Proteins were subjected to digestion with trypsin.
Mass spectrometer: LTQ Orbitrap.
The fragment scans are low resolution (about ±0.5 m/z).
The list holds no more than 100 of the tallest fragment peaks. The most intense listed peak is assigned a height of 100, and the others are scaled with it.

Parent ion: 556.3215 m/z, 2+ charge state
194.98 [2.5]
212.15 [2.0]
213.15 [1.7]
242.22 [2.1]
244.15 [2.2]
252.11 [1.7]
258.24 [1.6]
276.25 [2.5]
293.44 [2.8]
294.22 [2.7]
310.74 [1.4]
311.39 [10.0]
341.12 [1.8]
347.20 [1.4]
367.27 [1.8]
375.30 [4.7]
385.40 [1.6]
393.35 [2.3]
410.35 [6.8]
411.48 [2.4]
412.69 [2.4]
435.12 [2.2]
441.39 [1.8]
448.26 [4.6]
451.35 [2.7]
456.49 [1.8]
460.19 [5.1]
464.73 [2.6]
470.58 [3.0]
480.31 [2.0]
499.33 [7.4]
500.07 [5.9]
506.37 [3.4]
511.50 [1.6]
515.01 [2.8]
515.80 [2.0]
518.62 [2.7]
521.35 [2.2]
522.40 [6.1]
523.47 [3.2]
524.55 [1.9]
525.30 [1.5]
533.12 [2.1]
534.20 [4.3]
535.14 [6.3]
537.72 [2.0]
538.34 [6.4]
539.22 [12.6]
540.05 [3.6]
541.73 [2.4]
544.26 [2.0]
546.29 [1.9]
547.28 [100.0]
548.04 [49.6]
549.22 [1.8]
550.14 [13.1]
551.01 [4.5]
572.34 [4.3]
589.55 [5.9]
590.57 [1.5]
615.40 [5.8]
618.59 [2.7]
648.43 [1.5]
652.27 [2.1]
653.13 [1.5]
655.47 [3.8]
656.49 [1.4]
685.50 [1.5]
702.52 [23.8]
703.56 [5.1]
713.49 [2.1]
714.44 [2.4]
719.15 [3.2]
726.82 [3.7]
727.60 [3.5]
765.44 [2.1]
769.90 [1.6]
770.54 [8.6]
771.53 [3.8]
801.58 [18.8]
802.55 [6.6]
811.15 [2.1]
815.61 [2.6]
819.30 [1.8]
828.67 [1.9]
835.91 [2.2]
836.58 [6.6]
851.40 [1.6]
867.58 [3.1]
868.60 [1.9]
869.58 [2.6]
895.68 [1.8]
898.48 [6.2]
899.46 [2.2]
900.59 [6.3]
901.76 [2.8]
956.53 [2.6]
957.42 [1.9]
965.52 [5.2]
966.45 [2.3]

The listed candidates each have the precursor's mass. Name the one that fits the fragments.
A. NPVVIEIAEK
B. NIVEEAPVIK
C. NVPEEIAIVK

The answer is NPVVIEIAEK, option A. Matches among the b and y ions: 16 for A, 5 for B and 5 for C.

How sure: 0.99
Matched peaks: 212.15 [b2], 276.25 [y2], 311.39 [b3], 393.35 [b4-NH3], 410.35 [b4], 411.48 [b4 13C], 506.37 [b5-NH3], 523.47 [b5], 547.28 [parent-H2O 2+], 702.52 [y6], 703.56 [y6 13C], 801.58 [y7], 802.55 [y7 13C], 836.58 [b8], 900.59 [y8], 901.76 [y8 13C]